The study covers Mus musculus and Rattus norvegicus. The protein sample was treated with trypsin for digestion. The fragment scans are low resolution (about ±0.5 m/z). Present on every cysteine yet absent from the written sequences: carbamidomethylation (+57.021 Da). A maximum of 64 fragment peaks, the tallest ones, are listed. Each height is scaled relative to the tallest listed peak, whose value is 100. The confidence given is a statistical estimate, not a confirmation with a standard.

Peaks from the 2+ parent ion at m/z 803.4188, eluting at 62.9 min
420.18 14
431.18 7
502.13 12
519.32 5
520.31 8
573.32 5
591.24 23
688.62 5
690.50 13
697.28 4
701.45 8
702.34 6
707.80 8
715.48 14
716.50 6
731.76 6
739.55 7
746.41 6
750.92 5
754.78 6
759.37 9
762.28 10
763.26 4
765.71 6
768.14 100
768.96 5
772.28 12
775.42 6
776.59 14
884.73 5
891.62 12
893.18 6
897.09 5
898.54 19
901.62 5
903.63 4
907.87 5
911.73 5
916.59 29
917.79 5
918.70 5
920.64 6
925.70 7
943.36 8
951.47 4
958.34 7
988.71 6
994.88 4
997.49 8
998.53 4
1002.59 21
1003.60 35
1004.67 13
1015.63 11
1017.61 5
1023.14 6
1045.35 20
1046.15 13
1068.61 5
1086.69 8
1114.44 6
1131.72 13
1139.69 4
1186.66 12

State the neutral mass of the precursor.
Evaluating 2 × (m/z − 1.00728) gives 1604.823 Da.

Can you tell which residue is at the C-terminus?
K = lysine.

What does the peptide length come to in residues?
It has 15 residues.

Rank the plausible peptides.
{"(fo)-VYGTAAVNSPVVSWK": "90%"}

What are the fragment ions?
* 420.18 = y3+
* 431.18 = b4-H2O+
* 519.32 = y4+
* 520.31 = b5+
* 573.32 = b6-H2O+
* 591.24 = b6+
* 690.50 = b7+
* 715.48 = y6+
* 716.50 = y6+ isotope
* 891.62 = b9+
* 898.54 = y8-H2O+
* 916.59 = y8+
* 1015.63 = y9+
* 1068.61 = y10-H2O+
* 1086.69 = y10+
* 1139.69 = y11-H2O+
* 1186.66 = b12+

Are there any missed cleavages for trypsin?
Missed cleavages: none.

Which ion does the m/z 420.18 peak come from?
The peak at m/z 420.18 comes from y3+, that is, the last 3 residues (SWK), charge 1+.